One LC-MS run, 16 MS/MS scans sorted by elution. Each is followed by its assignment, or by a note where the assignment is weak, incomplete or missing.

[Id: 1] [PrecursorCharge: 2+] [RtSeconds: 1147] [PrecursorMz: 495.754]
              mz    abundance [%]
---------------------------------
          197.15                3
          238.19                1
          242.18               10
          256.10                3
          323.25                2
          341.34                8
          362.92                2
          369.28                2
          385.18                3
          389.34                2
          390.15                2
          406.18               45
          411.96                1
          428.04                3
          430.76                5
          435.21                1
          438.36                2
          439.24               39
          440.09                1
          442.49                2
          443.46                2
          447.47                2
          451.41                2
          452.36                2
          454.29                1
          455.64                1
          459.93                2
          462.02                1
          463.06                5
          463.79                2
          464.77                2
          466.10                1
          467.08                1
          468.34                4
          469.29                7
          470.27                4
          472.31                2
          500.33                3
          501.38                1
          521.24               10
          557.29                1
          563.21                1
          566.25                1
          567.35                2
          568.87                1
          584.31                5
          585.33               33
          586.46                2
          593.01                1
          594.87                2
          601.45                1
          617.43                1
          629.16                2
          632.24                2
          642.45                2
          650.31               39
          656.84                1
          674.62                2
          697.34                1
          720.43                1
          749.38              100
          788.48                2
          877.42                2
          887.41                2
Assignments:
y3 +C[Propionamide]GR 406.18
y4 +D 521.24
y5 +E 650.31
y6 +V 749.38
y7++ +K 439.24
b2 +IK 242.18
b3 +V 341.34
b4 +E 470.27
b5 +D 585.33
b5 13C 586.46
Proposed peptide: IKVEDC[Propionamide]GR (prob. 70%)

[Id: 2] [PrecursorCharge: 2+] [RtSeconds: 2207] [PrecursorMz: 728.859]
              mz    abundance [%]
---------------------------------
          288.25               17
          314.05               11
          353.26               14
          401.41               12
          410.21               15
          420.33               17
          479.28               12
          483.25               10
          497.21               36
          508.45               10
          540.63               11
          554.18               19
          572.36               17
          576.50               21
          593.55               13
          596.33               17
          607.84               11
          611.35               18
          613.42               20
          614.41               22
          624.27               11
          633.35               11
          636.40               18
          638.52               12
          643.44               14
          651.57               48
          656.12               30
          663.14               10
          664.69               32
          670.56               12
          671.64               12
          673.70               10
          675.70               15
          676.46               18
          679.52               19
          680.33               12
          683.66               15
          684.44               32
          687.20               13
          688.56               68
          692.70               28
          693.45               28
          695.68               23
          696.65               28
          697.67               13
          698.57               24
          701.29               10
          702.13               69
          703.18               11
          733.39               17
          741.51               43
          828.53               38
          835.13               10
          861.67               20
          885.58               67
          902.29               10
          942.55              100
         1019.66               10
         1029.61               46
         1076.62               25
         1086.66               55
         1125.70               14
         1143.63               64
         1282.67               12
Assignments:
y2 +LR 288.25
y3 +I 401.41
y6 +PS[Formyl]A 684.44
y7 +G 741.51
y8 +S 828.53
y9 +G 885.58
y10 +G 942.55
y11 +S 1029.61
y12 +G 1086.66
y13 +G 1143.63
y14++ +A 607.84
y15++ +G 636.40
y17++ +GG 693.45
b9 572.36
b17 1282.67
b6-H2O 353.26
b7-H2O 410.21
b8-H2O 497.21
b10-H2O 611.35
Proposed peptide: AGGGAGGSGGSGPS[Formyl]AILR (prob. 80%)

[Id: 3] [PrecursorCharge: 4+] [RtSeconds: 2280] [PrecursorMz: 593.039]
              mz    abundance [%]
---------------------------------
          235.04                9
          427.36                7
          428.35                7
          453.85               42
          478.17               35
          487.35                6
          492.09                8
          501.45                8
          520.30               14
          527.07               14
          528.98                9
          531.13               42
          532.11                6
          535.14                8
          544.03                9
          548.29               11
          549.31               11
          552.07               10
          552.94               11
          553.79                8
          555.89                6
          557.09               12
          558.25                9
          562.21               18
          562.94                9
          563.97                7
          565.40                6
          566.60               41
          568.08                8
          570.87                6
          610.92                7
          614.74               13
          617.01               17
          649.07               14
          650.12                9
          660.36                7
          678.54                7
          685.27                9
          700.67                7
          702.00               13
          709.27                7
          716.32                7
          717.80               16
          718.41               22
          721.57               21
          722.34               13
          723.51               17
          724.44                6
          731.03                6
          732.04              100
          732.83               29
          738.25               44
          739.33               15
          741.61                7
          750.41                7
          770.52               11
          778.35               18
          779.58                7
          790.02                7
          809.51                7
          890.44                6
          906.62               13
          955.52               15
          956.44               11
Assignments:
y3 +RPR 428.35
y6 +AFY 809.51
y7 +P 906.62
y7++ 453.85
y9++ +PH 570.87
y10++ +R 649.07
y12+++ +MY 531.13
b4 520.30
b6 +EE 778.35
b9++ +MYR 614.74
b11++ +PH 732.04
y5 or y17+++ 738.25
Proposed peptide: RYAEEEMYRPHPAFYRPR isolated at M+1 (prob. 99%)
Elemental formula: C107H154N32O28S
Explained intensity: 35%
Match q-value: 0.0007
From protein: Voltage-dependent calcium channel gamma-7 subunit (Cacng7, P62956)
Taxon: Mus musculus

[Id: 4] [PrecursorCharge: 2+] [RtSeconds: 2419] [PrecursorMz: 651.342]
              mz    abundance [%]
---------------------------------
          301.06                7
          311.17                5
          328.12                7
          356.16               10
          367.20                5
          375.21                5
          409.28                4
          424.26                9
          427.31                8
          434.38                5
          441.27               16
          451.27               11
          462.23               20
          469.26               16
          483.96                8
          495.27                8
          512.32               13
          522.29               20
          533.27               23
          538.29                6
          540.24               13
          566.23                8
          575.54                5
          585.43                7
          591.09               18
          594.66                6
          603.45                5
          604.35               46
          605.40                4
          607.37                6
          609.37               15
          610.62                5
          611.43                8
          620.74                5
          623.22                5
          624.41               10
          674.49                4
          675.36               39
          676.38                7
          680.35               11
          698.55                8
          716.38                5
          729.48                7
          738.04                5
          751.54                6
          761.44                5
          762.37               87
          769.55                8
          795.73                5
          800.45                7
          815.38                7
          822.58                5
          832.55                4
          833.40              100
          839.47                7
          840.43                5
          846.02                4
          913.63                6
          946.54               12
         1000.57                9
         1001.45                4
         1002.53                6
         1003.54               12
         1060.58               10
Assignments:
y3 +AQ[Deamidated]R 375.21
y4 +S 462.23
y5 +A 533.27
y6 +A 604.35
y7 +A 675.36
y8 +S 762.37
y9 +A 833.40
y10 +L 946.54
y11 +G 1003.54
y12 +G 1060.58
y13++ +A 566.23
b5 356.16
b6 +L 469.26
b7 +A 540.24
b10 +SAA 769.55
b11 +A 840.43
y9-H2O 815.38
b6-H2O 451.27
b7-H2O 522.29
b8-H2O 609.37
b9-H2O 680.35
a5 328.12
a6 441.27
a7 512.32
y6 13C 605.40
y7 13C 676.38
Proposed peptide: LGAGGLASAAASAQ[Deamidated]R (prob. 95%)
Elemental formula: C53H92N18O20
Explained intensity: 68%
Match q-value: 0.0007
From protein: Proline-rich transmembrane protein 1 (Prrt1, O35449)
Taxon: Mus musculus

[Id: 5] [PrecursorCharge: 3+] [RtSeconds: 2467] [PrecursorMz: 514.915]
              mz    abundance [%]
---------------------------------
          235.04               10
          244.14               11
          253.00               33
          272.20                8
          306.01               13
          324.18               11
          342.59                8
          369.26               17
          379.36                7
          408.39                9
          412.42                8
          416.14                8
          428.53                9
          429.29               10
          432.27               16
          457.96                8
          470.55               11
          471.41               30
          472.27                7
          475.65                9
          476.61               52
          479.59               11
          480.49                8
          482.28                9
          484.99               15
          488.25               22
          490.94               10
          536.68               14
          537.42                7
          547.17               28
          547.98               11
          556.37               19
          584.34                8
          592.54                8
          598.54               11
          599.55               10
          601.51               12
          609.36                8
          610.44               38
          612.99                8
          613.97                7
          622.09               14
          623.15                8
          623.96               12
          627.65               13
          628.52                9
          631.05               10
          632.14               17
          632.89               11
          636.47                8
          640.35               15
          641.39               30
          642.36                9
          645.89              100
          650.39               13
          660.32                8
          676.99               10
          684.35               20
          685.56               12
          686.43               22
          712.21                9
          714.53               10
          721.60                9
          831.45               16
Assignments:
y2 +PK 244.14
y4 +ST 432.27
y5 +N[Deamidated] 547.17
y6 +H 684.35
y6++ 342.59
y7 +F 831.45
y7++ 416.14
y10++ +FLQ 610.44
y11++ +A 645.89
y12++ +H 714.53
y12+++ 476.61
b2 +DH 253.00
b3 +A 324.18
b5 +FL 584.34
b6 +Q 712.21
b11++ 650.39
b11-H2O++ 641.39
b4 or y8-H2O++ 471.41
b9++ or a5 556.37
y5 13C 547.98
Proposed peptide: DHAFLQFHN[Deamidated]STPK (prob. 99%)
Elemental formula: C70H99N19O21
Explained intensity: 50%
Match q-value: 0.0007
From protein: Voltage-dependent calcium channel gamma-3 subunit (Cacng3, Q9JJV5)
Taxon: Mus musculus

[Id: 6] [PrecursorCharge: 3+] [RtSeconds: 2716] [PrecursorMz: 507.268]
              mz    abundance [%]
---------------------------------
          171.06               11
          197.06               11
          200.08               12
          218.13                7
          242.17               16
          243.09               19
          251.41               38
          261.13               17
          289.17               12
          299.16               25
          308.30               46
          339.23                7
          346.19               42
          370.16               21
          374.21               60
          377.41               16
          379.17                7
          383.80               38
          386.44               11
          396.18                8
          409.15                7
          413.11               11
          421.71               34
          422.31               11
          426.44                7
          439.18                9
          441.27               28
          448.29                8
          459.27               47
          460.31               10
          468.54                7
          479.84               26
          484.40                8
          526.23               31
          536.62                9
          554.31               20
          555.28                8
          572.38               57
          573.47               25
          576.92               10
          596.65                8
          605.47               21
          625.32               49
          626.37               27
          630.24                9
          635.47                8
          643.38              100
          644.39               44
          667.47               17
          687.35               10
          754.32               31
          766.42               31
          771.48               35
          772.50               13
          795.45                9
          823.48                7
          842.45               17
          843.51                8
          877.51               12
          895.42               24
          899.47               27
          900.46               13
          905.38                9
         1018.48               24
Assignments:
y2 +NK 261.13
y3 +L 374.21
y5++ +LK 308.30
y6 +C[Trioxidation] 766.42
y6++ 383.80
y7 +E 895.42
y7++ 448.29
y10++ +QFV 635.47
b3 +IHQ 379.17
b4 +F 526.23
b5 +V 625.32
b6 +E 754.32
b7 +C[Trioxidation] 905.38
b8 +L 1018.48
b10++ +KL 630.24
b11++ +N 687.35
y2-H2O 243.09
y4-H2O 484.40
y7-H2O++ 439.18
Proposed peptide: IHQFVEC[Trioxidation]LKLNK (prob. 90%)
Elemental formula: C67H110N18O20S
Explained intensity: 32%
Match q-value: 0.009

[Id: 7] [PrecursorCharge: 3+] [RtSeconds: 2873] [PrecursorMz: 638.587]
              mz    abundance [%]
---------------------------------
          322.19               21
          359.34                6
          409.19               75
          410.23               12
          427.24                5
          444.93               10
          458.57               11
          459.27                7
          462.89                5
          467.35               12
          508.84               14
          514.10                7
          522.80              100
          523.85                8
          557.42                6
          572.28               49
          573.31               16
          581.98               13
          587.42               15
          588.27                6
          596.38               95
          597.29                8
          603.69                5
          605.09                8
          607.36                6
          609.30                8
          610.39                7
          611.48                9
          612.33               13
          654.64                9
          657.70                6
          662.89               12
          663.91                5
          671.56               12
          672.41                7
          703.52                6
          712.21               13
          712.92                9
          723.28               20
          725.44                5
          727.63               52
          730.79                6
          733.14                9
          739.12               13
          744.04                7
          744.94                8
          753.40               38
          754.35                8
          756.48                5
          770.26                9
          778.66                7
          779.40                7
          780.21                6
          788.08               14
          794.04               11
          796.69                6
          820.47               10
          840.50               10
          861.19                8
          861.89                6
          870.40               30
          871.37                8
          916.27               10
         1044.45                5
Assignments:
y2 +FR 322.19
y3 +S 409.19
y4 +Y 572.28
y5 +C[Trioxidation] 723.28
y10++ 703.52
y12++ +HH 840.50
b7 916.27
b7++ 458.57
b8 +Q 1044.45
b8++ 522.80
b9++ +F 596.38
b11++ +C[Trioxidation]Y 753.40
b9-H2O++ 587.42
b10-H2O++ 662.89
y6 or b13++ 870.40
y3 13C 410.23
y4 13C 573.31
Proposed peptide: YAHHEDYQFC[Trioxidation]YSFR (prob. 90%)
Elemental formula: C86H108N22O27S
Explained intensity: 55%
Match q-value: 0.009
From protein: Monoacylglycerol lipase ABHD6 (Abhd6, Q8R2Y0)
Taxon: Mus musculus

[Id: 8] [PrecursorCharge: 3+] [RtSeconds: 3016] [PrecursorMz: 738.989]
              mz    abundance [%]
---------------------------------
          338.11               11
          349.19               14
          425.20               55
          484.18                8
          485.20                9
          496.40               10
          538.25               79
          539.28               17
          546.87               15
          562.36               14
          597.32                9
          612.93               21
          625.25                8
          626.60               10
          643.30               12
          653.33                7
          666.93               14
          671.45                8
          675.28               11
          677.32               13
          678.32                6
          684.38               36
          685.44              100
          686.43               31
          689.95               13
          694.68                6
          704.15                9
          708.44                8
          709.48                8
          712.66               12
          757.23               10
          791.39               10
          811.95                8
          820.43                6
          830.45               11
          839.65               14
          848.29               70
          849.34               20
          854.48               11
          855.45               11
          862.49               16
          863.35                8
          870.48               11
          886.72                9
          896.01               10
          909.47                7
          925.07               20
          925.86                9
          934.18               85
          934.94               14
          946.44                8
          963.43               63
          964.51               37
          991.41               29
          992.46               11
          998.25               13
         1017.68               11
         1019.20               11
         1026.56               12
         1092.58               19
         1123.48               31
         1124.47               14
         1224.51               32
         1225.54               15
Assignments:
y2 +YR 338.11
y3 +S 425.20
y4 +L 538.25
y5 +F 685.44
y6 +Y 848.29
y7 +D 963.43
y8 +C[Carbamidomethyl] 1123.48
y8++ 562.36
y9 +T 1224.51
y9++ 612.93
y11++ +AE 712.66
y15++ 934.18
y16++ +K 998.25
y17++ +G 1026.56
b3 +YGK 349.19
b7 791.39
b8 +A 862.49
b9 +E 991.41
b9++ 496.40
b10 +T 1092.58
b10++ 546.87
b12++ +C[Carbamidomethyl]D 684.38
b14++ +YF 839.65
b15++ +L 896.01
y7-NH3 946.44
y15-H2O++ 925.07
b5-H2O 485.20
b12-H2O++ 675.28
b6 or y10++ 677.32
y6-H2O or b14-H2O++ 830.45
y4 13C 539.28
y5 13C 686.43
y6 13C 849.34
b8 13C 863.35
y7 13C 964.51
b9 13C 992.46
y8 13C 1124.47
y9 13C 1225.54
Proposed peptide: YGKPGC[Propionamide]NAETC[Carbamidomethyl]DYFLSYR (prob. 70%)

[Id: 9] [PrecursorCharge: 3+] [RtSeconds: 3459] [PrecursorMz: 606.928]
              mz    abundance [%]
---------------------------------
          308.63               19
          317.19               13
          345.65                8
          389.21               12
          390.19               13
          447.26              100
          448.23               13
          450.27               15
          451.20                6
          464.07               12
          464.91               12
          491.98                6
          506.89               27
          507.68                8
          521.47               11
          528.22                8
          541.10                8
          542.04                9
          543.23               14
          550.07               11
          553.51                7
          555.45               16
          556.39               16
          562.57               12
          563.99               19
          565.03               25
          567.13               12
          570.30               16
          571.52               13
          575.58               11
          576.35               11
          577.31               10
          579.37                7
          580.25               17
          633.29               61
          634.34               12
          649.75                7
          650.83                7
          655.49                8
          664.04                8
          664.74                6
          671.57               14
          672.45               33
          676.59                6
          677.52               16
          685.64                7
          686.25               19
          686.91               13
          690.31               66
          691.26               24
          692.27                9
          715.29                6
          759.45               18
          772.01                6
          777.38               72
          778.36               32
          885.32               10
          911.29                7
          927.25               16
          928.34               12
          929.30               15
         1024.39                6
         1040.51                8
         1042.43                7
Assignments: nothing assigned
Proposed peptide: no reliable match

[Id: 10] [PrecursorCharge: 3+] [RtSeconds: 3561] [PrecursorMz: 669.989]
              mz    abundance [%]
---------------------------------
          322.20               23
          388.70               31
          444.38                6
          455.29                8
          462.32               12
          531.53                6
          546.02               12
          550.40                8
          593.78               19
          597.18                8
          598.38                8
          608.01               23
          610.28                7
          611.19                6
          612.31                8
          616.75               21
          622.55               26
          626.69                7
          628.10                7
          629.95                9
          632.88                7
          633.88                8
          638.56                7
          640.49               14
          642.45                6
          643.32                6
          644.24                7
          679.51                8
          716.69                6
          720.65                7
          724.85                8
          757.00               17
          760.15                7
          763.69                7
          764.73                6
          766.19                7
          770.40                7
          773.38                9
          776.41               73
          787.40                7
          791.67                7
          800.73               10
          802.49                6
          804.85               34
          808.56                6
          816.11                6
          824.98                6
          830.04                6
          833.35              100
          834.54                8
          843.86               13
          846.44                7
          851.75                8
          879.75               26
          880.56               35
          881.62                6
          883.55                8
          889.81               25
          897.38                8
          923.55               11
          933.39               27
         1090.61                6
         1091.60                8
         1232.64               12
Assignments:
y2 +FR 322.20
y4 +LD 550.40
y5 +E 679.51
y6 +P 776.41
y6++ 388.70
y7 +F 923.55
y7++ 462.32
y9 +PA 1091.60
y10++ +K 610.28
y12++ +NN[Deamidated] 724.85
y13++ +C[Carbamidomethyl] 804.85
y14++ +G 833.35
y15++ +L 889.81
y15+++ 593.78
y16++ +S 933.39
b12 1232.64
b16++ 843.86
b12-H2O++ 608.01
Proposed peptide: AASLGC[Carbamidomethyl]NN[Deamidated]KPAFPELDFR (prob. 55%); AASLGC[Carbamidomethyl]N[Deamidated]NKPAFPELDFR (prob. 40%)
The peaks do not settle the modification site.
From protein: Nucleotidyltransferase MB21D2 (Mb21d2, D3Z742)
Taxon: Mus musculus

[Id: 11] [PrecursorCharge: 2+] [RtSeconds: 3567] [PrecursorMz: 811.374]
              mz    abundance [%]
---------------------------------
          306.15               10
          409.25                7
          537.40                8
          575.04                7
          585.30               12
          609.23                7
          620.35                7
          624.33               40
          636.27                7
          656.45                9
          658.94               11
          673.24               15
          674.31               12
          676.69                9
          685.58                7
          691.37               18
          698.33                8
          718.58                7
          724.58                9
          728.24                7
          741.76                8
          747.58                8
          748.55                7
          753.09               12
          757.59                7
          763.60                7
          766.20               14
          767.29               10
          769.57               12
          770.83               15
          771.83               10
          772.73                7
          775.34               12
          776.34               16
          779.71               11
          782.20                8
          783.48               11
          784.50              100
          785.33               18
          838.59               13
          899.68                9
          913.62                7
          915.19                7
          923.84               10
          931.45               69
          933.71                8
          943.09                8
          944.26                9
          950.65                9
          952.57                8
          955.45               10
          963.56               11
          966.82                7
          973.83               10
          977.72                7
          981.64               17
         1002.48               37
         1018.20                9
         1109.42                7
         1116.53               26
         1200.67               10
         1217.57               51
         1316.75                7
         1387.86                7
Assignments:
y3 +FSR 409.25
y4 +Q 537.40
y5 +S 624.33
y6 +C[Carbamidomethyl] 784.50
y7 +F 931.45
y8 +A 1002.48
y9 +N 1116.53
y10 +T 1217.57
y10++ 609.23
y11 +V 1316.75
y11++ 658.94
b3 +SFA 306.15
b6 +VTN 620.35
b7 +A 691.37
b8 +F 838.59
y6 13C 785.33
Proposed peptide: SFAVTNAFC[Carbamidomethyl]SQFSR (prob. 99%)
Elemental formula: C71H104N20O22S
Explained intensity: 49%
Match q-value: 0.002
Cleavage: one end was not made by the enzyme

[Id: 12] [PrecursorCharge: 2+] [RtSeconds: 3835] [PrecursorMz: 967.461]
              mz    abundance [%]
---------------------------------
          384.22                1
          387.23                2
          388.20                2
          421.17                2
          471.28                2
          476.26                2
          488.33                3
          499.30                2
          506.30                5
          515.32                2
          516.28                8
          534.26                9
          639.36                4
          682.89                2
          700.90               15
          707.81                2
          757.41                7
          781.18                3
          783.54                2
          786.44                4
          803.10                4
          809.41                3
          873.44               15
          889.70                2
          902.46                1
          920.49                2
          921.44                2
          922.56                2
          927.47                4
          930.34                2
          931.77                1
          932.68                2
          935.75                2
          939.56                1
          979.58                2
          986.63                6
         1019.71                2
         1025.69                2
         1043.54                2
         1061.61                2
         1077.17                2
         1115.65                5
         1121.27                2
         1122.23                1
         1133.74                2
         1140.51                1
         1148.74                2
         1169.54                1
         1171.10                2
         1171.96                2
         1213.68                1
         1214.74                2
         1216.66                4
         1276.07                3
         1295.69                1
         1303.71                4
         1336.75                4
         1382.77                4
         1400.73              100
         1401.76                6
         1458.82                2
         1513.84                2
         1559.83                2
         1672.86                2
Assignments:
y4 476.26
y5 +Y 639.36
y6 +M[Oxidation] 786.44
y7 +S 873.44
y8 +I 986.63
y9 +E 1115.65
y10 +T 1216.66
y11 +S 1303.71
y12 +P 1400.73
y12++ 700.90
y13 +L 1513.84
y13++ 757.41
b4 421.17
b5 +L 534.26
b10 1061.61
b11 +S 1148.74
b13 +M[Oxidation]Y 1458.82
b15 +TL 1672.86
y12-H2O 1382.77
b5-H2O 516.28
a5 506.30
y12 13C 1401.76
Proposed peptide: GFN[Deamidated]TLPSTEISM[Oxidation]YTLSR (prob. 95%)
Elemental formula: C84H132N20O30S
Explained intensity: 71%
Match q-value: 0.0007

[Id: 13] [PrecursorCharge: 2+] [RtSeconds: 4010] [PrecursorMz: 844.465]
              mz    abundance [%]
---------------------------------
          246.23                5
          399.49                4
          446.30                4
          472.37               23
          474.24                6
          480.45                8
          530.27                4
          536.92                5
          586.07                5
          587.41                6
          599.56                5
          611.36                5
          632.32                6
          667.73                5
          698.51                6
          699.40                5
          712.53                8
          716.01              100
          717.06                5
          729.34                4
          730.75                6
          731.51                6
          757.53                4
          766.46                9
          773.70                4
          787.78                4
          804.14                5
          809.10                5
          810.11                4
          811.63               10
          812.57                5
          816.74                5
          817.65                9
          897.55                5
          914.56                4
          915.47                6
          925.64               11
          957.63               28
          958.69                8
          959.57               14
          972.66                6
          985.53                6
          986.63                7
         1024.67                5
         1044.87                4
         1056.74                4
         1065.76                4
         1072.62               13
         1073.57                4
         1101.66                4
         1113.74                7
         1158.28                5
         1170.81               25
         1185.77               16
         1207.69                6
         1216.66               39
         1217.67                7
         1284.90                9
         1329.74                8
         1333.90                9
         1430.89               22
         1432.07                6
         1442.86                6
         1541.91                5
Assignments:
y2 +VK 246.23
y4 +LI 472.37
y5 +D 587.41
y8 +KLE 957.63
y9 +V 1056.74
y10 +G 1113.74
y11 +G 1170.81
y11++ 586.07
y12 +Y 1333.90
y13 +P 1430.89
y13++ 716.01
y14++ +T 766.46
b7 632.32
b10 +VKL 972.66
b11 +E 1101.66
b12 +D 1216.66
b13 +L 1329.74
b14 +I 1442.86
b15 +V 1541.91
y6-H2O 698.51
y7-H2O 811.63
y8 13C 958.69
b12 13C 1217.67
y13 13C 1432.07
Proposed peptide: [Formyl]-GATPYGGVKLEDLIVK (prob. 90%)
Elemental formula: C77H126N18O24
Explained intensity: 59%

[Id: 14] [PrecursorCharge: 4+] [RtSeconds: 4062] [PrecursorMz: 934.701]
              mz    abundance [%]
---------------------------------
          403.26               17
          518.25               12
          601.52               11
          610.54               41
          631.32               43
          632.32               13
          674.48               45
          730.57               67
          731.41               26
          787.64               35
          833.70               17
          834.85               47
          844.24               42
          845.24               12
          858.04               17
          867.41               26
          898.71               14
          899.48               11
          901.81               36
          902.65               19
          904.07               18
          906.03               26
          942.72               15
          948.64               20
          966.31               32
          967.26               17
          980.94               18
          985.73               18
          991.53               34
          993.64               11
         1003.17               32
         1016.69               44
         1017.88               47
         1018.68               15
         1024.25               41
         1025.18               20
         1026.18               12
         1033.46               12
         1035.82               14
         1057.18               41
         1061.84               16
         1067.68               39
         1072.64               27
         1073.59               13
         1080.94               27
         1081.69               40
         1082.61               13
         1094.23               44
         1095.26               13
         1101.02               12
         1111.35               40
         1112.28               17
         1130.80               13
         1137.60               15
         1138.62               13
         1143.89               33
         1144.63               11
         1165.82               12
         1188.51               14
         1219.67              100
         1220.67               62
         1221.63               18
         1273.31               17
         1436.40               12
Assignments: nothing assigned
Proposed peptide: not identified

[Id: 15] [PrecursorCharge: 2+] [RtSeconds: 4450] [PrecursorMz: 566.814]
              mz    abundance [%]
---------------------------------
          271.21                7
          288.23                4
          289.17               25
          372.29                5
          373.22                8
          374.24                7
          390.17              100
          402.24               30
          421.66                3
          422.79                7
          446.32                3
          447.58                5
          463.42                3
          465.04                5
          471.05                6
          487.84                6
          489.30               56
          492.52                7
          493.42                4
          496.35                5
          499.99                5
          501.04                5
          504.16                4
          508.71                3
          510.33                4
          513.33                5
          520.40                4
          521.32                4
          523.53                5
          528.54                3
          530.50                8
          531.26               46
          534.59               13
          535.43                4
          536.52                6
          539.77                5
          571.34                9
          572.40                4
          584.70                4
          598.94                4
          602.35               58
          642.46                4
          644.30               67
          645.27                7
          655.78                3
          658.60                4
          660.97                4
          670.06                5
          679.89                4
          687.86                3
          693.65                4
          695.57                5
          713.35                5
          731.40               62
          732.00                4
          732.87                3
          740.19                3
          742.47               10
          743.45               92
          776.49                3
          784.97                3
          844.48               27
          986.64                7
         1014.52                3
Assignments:
y3 +NEK 390.17
y4 +V 489.30
y5 +I 602.35
y6 +E 731.40
y7 +L 844.48
b2 +[Formyl]-LF 289.17
b3 +L 402.24
b4 +E 531.26
b5 +I 644.30
b6 +V 743.45
b8 +NE 986.64
y3-NH3 373.22
y6-H2O 713.35
b2-H2O 271.21
b4-H2O 513.33
b5 13C 645.27
Proposed peptide: [Formyl]-LFLEIVNEK (prob. 90%)
Elemental formula: C53H85N11O16
Explained intensity: 73%
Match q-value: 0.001
From protein: Monoacylglycerol lipase ABHD6 (Abhd6, Q8R2Y0)
Taxon: Mus musculus

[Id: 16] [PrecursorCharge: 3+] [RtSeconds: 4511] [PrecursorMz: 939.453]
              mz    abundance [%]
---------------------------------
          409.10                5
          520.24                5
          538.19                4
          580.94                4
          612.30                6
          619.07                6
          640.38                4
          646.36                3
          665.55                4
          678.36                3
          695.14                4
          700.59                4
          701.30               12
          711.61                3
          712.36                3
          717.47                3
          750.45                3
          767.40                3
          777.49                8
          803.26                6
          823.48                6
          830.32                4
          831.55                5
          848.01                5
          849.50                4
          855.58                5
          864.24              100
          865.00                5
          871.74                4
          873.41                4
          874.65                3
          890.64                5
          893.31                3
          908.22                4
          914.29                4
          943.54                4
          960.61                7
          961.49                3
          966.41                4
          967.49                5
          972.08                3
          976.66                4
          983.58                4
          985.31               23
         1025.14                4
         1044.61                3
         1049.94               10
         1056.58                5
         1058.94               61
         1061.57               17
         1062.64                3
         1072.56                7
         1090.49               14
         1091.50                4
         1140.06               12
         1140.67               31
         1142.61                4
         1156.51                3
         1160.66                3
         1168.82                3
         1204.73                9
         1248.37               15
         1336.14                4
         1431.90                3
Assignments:
y6 717.47
y7 +N 831.55
y8 +E 960.61
y9 +T 1061.57
y10 +V 1160.66
y15++ 864.24
y17++ +LE 985.31
y18++ +F 1058.94
y19++ +Y 1140.06
y20++ +E 1204.73
y21++ +S 1248.37
b4 409.10
b5 +E 538.19
b6 +Y 701.30
b9 +FLE 1090.49
y9-NH3 1044.61
y10-H2O 1142.61
b5-H2O 520.24
b7-H2O 830.32
b9-H2O 1072.56
y9 13C 1062.64
b9 13C 1091.50
Proposed peptide: C[Trioxidation]VASEYFLEPEINLVTENTENILK (prob. 85%)
Elemental formula: C123H194N28O45S
Explained intensity: 61%
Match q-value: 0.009
From protein: Voltage-dependent calcium channel gamma-7 subunit (Cacng7, P62956)
Taxon: Mus musculus

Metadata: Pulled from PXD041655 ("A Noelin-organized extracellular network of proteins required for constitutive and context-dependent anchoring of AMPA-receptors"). The study's record names Mus musculus and Rattus norvegicus. Conditions of this sample: method: Orbitrap Elite, nanoLC-MS/MS, CID top-10, positive; genotype: wild type; treatment: affinity purification with anti-GluA1-4 antibody mix. The peptides come from proteins digested with trypsin. MS/MS fragmentation: CID. MS2 resolution: low (0.5 m/z tolerance).